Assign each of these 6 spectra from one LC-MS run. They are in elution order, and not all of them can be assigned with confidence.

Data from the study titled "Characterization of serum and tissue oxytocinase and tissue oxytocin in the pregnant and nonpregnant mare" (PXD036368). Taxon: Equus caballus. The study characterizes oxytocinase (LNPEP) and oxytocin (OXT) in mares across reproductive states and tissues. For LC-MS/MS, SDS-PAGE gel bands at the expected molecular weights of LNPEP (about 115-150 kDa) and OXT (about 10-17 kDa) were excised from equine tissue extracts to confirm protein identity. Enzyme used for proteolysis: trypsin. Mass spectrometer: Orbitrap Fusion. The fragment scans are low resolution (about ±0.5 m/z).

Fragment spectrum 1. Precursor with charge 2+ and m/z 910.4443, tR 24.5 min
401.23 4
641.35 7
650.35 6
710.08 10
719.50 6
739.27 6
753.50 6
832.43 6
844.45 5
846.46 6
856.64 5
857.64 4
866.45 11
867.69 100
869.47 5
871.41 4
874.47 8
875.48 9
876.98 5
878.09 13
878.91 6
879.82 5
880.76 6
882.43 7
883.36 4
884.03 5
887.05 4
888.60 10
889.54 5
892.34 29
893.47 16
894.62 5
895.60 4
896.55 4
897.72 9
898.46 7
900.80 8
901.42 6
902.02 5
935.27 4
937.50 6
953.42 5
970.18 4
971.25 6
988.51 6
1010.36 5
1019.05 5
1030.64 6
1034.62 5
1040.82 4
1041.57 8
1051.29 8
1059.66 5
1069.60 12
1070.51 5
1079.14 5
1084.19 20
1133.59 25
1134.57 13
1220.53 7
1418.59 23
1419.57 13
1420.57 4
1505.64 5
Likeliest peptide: SPESPTSPVASETASPFK picked at isotope +1
Match confidence: fairly confident
Calculated mass: 1817.8683 Da; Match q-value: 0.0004; From protein: A-kinase anchoring protein 12 (AKAP12, A0A3Q2H659); Stretches of unproven order: S1-E3, P5-T6, P8-V9, S11-E12, T13-K18
Identified fragments: 401.23 [b4], 650.35 [y6], 710.08 [y14++], 753.50 [y15++], 866.45 [y8], 882.43 [b9], 883.36 [b9 isotope], 900.80 [parent-H2O++], 937.50 [y9], 953.42 [b10], 1133.59 [y11], 1134.57 [y11 isotope], 1220.53 [y12], 1418.59 [y14], 1419.57 [y14 isotope]

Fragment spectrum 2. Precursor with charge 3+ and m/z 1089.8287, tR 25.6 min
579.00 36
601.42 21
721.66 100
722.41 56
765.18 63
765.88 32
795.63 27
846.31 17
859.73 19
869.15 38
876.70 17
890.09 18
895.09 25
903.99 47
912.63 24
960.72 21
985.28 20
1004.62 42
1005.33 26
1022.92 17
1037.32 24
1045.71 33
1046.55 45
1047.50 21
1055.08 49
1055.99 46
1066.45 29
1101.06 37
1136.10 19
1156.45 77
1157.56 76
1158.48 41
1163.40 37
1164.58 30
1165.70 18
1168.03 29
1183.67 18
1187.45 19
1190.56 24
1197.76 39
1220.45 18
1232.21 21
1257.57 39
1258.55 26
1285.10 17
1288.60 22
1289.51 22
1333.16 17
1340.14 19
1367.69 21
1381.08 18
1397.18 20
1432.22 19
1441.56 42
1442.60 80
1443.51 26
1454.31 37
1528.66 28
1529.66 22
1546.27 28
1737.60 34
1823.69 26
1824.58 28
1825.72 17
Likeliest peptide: ASGDAGQSEERESGDLFSPSTPQSQDGALGQR picked at isotope +3
Match confidence: doubtful
Other contenders: ASGDAGQSEERESGDLFSPSTPQSQ[Deamidated]DGALGQR picked at isotope +2 [doubtful]; ASGDAGQSEERESGDLFSPSTPQ[Deamidated]SQDGALGQR picked at isotope +2 [doubtful]
The 1 Da shift has two readings: isotope or deamidation.
From protein: Tankyrase 1 binding protein 1 (TNKS1BP1, F6UTX7)
Identified fragments under the best match: 579.00 [y11++], 601.42 [y6], 795.63 [b16++], 859.73 [b17-H2O++], 869.15 [b17++], 895.09 [y17++], 912.63 [b18++], 960.72 [b19++], 1004.62 [b20++], 1055.08 [b21++], 1156.45 [y11], 1257.57 [y12], 1258.55 [y12 isotope], 1432.22 [y27++], 1441.56 [y14], 1528.66 [y15], 1529.66 [y15 isotope], 1823.69 [b18], 1824.58 [b18 isotope]

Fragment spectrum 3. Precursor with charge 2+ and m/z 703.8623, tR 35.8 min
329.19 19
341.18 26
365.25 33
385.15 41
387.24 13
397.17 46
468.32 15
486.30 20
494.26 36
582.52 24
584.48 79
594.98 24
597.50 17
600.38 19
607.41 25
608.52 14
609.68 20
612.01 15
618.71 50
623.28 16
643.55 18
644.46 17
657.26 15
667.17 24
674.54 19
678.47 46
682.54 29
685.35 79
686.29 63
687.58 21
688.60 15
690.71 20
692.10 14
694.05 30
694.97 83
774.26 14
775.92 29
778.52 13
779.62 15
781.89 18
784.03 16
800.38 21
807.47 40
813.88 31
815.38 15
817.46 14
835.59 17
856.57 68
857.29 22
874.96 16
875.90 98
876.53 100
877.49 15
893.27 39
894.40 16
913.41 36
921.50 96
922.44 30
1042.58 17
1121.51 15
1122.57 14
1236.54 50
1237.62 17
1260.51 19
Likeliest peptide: AVN[Deamidated]SLNEALEFAK
Match confidence: fairly confident
Calculated mass: 1405.7089 Da; Mass error: +0.8 ppm; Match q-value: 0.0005; From protein: Carbamoyl-phosphate synthase [ammonia], mitochondrial (CPS1, A0A5F5PLR6); Stretches of unproven order: A1-V2, S4-L5, F11-A12
Identified fragments: 365.25 [y3], 468.32 [b5-H2O], 486.30 [b5], 494.26 [y4], 600.38 [b6], 607.41 [y5], 618.71 [y11++], 678.47 [y6], 694.97 [parent-H2O++], 800.38 [b8], 807.47 [y7], 913.41 [b9], 921.50 [y8], 922.44 [y8 isotope], 1042.58 [b10], 1121.51 [y10], 1236.54 [y11], 1237.62 [y11 isotope], 1260.51 [b12]

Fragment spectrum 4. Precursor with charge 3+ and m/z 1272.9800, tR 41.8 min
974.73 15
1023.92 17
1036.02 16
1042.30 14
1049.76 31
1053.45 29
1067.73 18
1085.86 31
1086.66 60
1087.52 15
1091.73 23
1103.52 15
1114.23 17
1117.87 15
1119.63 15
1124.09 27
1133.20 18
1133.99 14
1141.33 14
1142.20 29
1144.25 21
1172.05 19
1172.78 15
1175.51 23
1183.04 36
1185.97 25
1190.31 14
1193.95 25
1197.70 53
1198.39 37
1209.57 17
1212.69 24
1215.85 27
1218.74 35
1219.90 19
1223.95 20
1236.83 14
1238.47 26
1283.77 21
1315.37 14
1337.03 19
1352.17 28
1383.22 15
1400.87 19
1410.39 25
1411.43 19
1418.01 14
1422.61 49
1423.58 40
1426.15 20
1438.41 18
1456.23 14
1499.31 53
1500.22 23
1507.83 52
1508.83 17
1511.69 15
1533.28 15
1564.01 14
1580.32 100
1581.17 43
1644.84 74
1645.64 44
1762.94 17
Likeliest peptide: GPDQYKIPAVSDVPTELHVSFLPPSQNSNTLYSSK picked at isotope +1
Match confidence: fairly confident
Calculated mass: 3814.9054 Da; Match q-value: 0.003; Stretches of unproven order: G1-D3, Q4-Y5, K6-I7, P8-H18, V19-S20, F21-L22, P23-K35
Identified fragments: 974.73 [b18++], 1067.73 [b20++], 1085.86 [y30+++], 1141.33 [b21++ or y10], 1183.04 [y32+++], 1197.70 [b22++], 1223.95 [y22++ or b34+++], 1422.61 [y13], 1423.58 [y13 isotope], 1507.83 [y28++]

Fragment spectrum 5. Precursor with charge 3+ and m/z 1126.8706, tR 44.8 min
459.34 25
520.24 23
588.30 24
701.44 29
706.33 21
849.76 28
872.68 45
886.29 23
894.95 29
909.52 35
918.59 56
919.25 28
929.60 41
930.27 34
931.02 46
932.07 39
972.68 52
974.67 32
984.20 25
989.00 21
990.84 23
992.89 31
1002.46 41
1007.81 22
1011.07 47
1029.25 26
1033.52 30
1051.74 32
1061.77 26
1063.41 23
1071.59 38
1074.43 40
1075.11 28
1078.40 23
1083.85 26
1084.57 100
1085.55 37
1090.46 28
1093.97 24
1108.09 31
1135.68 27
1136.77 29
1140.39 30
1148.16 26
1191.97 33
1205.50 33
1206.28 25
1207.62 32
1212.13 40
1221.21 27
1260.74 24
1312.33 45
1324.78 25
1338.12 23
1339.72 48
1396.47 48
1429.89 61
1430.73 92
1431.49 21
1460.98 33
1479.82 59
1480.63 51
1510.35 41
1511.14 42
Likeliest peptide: HLGIVGEC[Trioxidation]NIQFALHPTSM[Oxidation]EYC[Carbamidomethyl]IIEVNAR
Match confidence: doubtful
Identified fragments: 459.34 [y4], 520.24 [b5], 588.30 [y5], 701.44 [y6], 706.33 [b7], 849.76 [y14++ or b22-H2O+++], 918.59 [y15++], 974.67 [y8], 1075.11 [y18-H2O++], 1084.57 [b10], 1085.55 [b10 isotope], 1148.16 [y19++], 1339.72 [b23++], 1396.47 [b24++], 1430.73 [b13], 1460.98 [b25++], 1479.82 [y25++], 1510.35 [b26++]

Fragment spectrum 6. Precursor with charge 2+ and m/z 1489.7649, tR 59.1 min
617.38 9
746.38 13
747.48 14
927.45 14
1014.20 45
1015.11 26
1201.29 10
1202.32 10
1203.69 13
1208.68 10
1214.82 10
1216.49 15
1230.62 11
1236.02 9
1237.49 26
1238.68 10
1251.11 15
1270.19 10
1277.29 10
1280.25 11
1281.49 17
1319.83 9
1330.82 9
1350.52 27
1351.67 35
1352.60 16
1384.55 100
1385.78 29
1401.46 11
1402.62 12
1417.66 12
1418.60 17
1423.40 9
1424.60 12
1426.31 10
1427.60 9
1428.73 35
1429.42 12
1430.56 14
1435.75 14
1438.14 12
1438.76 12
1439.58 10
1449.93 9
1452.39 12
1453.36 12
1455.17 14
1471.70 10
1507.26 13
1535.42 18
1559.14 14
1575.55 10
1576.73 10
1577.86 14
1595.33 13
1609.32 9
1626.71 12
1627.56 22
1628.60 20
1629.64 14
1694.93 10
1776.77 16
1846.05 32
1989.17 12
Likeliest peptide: FSAVLVEPPPLSLPGASLSAQELSSGPGDGP picked at isotope +2
Match confidence: tentative
Identified fragments: 617.38 [b6], 746.38 [b7], 1201.29 [y13], 1202.32 [y13 isotope], 1237.49 [b12], 1238.68 [b12 isotope], 1350.52 [b13], 1384.55 [y15-NH3], 1401.46 [y15], 1402.62 [y15 isotope], 1626.71 [y18]